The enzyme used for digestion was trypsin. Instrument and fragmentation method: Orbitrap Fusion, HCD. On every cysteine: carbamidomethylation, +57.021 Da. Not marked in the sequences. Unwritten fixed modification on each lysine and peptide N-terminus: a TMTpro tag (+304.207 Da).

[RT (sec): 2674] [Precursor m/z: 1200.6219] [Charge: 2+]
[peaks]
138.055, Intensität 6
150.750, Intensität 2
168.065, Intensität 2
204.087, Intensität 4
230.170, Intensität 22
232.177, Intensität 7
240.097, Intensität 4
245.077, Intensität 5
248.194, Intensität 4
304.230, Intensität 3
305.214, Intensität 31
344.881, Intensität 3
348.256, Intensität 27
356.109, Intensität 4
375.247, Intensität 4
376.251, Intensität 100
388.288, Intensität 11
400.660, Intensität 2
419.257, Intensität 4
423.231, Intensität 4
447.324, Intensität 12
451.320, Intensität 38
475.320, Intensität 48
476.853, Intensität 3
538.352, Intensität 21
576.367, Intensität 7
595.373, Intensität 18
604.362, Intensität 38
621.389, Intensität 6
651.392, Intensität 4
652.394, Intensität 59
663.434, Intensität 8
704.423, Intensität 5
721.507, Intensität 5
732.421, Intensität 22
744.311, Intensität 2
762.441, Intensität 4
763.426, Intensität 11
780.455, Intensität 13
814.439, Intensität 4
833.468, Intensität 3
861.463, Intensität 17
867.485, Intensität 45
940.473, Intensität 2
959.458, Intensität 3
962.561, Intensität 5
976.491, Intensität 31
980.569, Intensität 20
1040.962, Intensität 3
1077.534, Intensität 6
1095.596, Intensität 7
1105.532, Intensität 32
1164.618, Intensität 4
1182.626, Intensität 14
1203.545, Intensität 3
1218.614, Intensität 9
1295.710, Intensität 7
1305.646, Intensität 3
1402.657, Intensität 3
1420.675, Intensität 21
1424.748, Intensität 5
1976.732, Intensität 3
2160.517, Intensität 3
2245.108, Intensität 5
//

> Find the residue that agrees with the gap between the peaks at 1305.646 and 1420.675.
The gap comes to 115.029. The residue that fits is aspartate (D), residue mass 115.027.

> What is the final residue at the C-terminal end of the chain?
K, lysine.

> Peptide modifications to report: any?
No modification to report.

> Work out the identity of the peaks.
451.320 -> y1 +K, 538.352 -> y2 +S, 595.373 -> y3 +G, 652.394 -> y4 +G, 780.455 -> y5 +Q, 867.485 -> y6 +S, 980.569 -> y7 +I, 1095.596 -> y8 +D, 1182.626 -> y9 +S, 1295.710 -> y10 +L, 1424.748 -> y11 +E, 376.251 -> b1 +A, 475.320 -> b2 +V, 604.362 -> b3 +E, 732.421 -> b4 +Q, 861.463 -> b5 +E, 976.491 -> b6 +D, 1105.532 -> b7 +E, 1218.614 -> b8 +L, 1305.646 -> b9 +S, 1420.675 -> b10 +D, 762.441 -> y5-H2O, 763.426 -> y5-NH3, 962.561 -> y7-H2O, 1164.618 -> y9-H2O, 959.458 -> b6-NH3, 1402.657 -> b10-H2O, 348.256 -> a1, 447.324 -> a2, 576.367 -> a3, 704.423 -> a4, 833.468 -> a5, 1077.534 -> a7, 245.077 -> int ED, 305.214 -> cleaved tag

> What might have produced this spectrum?
AVEQEDELSDISQGGSK
How sure: confident, 99%

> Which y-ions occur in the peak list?
y1, y2, y3, y4, y5, y6, y7, y8, y9, y10 and y11.

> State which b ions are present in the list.
b1, b2, b3, b4, b5, b6, b7, b8, b9 and b10.

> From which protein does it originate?
C-Jun-amino-terminal kinase-interacting protein 4 (Spag9, A0A0G2K6E8), residues 257 to 273.